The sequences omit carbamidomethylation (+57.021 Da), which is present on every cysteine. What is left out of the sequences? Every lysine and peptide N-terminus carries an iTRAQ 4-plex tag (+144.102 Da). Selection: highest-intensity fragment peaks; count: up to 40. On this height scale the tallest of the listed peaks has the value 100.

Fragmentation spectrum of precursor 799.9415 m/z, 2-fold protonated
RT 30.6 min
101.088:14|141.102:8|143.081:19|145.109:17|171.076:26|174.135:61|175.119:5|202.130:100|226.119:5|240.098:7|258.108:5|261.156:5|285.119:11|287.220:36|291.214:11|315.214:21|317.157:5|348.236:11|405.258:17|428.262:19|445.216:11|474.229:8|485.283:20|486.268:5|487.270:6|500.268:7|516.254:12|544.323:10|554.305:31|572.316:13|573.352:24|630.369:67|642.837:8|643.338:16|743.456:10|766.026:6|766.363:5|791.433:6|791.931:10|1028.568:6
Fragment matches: 291.214 (y1 +K), 348.236 (y2 +G), 573.352 (y4 +PQ), 630.369 (y5 +G), 642.837 (y12++), 202.130 (b1 +G), 315.214 (b2 +L), 174.135 (a1), 287.220 (a2), 791.433 (parent-NH3++), 226.119 (int(PQ)), 428.262 (int(LTGR)), 145.109 (tag ion), 791.931 (parent-NH3++ iso1)
Peptide candidates:
- GLTGRPGDAGPQGK 90%
Modifications: only the fixed ones; Theoretical neutral mass: 1597.8780 Da; Intensity explained: 58%; Cleavages seen: 6 of 13; Observed mass: 1597.868 Da; Order taken from the database: T3-A9, P11-Q12

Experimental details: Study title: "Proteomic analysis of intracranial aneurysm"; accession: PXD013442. Sample species: Homo sapiens. Recorded for this sample: material: brain vessel tissue; groups in itraq mix: control and three intracranial aneurysm subgroups (pooled). The proteins were cleaved with trypsin. Spectra from LTQ Orbitrap, fragmentation method HCD.